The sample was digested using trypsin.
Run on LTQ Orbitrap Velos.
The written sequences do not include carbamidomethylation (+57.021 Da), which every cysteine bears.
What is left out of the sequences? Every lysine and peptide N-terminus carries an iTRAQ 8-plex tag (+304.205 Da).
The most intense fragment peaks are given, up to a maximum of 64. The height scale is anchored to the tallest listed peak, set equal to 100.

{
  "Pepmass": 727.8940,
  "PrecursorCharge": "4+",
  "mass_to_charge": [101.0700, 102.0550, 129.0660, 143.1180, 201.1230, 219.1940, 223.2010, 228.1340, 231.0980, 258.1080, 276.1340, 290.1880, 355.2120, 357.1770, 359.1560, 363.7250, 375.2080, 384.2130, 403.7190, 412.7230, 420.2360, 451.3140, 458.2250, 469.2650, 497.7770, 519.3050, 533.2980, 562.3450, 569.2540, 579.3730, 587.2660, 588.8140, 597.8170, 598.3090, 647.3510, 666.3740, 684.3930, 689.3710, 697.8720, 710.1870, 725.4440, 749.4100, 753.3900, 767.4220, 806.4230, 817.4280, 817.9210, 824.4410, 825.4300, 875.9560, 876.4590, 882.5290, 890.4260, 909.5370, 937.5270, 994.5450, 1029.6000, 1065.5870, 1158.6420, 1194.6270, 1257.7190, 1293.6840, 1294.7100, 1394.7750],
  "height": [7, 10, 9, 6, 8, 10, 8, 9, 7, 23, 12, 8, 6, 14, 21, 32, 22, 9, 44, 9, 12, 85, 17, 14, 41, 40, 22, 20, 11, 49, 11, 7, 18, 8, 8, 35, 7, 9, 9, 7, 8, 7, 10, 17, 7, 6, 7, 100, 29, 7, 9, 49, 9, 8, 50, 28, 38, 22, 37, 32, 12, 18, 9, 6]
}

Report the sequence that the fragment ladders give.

The neutral mass calculated from the precursor m/z 727.8940 and charge 4+ is 2907.547 Da.

y ladder, starting at 19.018 for water plus a proton, read from the C-terminus:
y1 451.3140: +432.2962 = K(+304.21)
y2 579.3730: +128.0590 = Q
y ion 882.5290: +303.1560 = a gap that may be F + R, or M(+15.99) + R (this step gives no order)
y ion 1029.6000: +147.0710 = F
y ion 1158.6420: +129.0420 = E
y ion 1257.7190: +99.0770 = V
Gap from the last y ion to MH+: 1650.84 = a gap of unknown composition

b series, N-terminal residue first, counted from a proton (1.007):
b1 420.2360: +419.2287 = D with the terminal +304.21
b2 519.3050: +99.0690 = V
b3 666.3740: +147.0690 = F
b4 767.4220: +101.0480 = T
b5 824.4410: +57.0190 = G
b6 937.5270: +113.0860 = L/I
b7 994.5450: +57.0180 = G
b8 1065.5870: +71.0420 = A
b9 1194.6270: +129.0400 = E
b10 1293.6840: +99.0570 = V

b 1293.6840 plus y 1257.7190 differs from the neutral mass plus two protons by 358.16 = a gap of unknown composition

That gives DVFTGLGAEV<358.16>VEF<303.1560>QK; these steps do not settle the rest. L stands for leucine or isoleucine, which have the same mass.

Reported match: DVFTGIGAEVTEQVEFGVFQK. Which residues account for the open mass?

358.16: TEQ, 358.149 by calculation
303.1560: GVF, 303.158 by calculation
Whole peptide: calculated 2907.548 Da, measured 2907.547.

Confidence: high, 99%
Peaks accounted for: 101.0700 (immonium Q); 102.0550 (immonium E); 129.0660 (GA internal); 201.1230 (VT internal); 228.1340 (QV internal); 231.0980 (TE internal); 258.1080 (EQ internal); 276.1340 (FQ internal); 290.1880 (y2^2+); 355.2120 (y3-NH3^2+); 357.1770 (EQV internal); 359.1560 (TEQ internal); 363.7250 (y3^2+); 420.2360 (b1); 451.3140 (y1); 458.2250 (VTEQ internal); 519.3050 (b2); 562.3450 (y2-NH3); 579.3730 (y2); 666.3740 (b3); 749.4100 (b4-H2O); 767.4220 (b4); 806.4230 (b5-H2O); 824.4410 (b5); 882.5290 (y5); 909.5370 (a6); 937.5270 (b6); 994.5450 (b7); 1029.6000 (y6); 1065.5870 (b8); 1158.6420 (y7); 1194.6270 (b9); 1257.7190 (y8); 1293.6840 (b10)